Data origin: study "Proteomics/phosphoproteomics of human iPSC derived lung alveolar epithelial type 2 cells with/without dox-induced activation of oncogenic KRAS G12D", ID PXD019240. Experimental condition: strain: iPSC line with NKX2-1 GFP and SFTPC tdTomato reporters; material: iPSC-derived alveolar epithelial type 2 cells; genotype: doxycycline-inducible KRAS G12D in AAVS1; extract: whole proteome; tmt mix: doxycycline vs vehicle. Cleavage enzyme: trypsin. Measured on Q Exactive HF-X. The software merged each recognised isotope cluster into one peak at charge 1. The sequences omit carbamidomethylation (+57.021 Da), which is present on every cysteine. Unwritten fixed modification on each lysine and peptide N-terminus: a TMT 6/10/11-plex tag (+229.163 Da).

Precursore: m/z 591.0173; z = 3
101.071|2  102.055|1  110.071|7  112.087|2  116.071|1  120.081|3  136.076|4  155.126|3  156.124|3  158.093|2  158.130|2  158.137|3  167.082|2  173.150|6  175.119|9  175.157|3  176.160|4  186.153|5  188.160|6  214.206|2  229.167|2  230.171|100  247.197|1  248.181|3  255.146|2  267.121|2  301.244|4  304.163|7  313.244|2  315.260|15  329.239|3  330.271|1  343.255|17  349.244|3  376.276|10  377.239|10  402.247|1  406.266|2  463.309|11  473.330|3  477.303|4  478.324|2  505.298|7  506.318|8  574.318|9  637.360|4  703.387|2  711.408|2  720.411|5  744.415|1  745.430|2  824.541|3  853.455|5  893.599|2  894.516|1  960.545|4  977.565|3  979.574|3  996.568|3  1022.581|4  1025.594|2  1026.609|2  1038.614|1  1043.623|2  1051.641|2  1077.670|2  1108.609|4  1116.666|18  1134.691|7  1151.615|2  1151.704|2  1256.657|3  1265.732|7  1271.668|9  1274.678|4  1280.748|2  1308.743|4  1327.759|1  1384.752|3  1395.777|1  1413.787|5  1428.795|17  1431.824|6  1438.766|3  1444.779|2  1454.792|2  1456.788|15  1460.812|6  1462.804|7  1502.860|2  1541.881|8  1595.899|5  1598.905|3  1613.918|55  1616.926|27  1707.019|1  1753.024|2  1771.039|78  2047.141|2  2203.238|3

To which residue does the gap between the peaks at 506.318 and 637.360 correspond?
gap=131.042; residue=methionine (M); residue mass=131.040

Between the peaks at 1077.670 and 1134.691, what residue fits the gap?
Peak-to-peak difference 57.021; matches glycine (G), residue mass 57.021.

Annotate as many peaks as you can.
y1 376.276; y2 463.309; y4 720.411; y5 1077.670; y6 1134.691; y7 1265.732; y8 1428.795; b1 343.255; b2 506.318; b3 637.360; b5 1051.641; b7 1308.743; b8 1395.777; y4-NH3 703.387; a1 315.260; a2 478.324; a7 1280.748; precursor 1771.039; Q immonium 101.071; E immonium 102.055; Y immonium 136.076; tag ion 230.171

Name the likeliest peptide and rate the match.
IYMGKQESK (confidence 99%)

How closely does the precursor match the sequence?
Calc. m/z 591.0179, error -1.0 ppm.

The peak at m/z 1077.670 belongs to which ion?
Peak m/z 1077.670 -> y5: the last 5 residues (KQESK), charge 1+.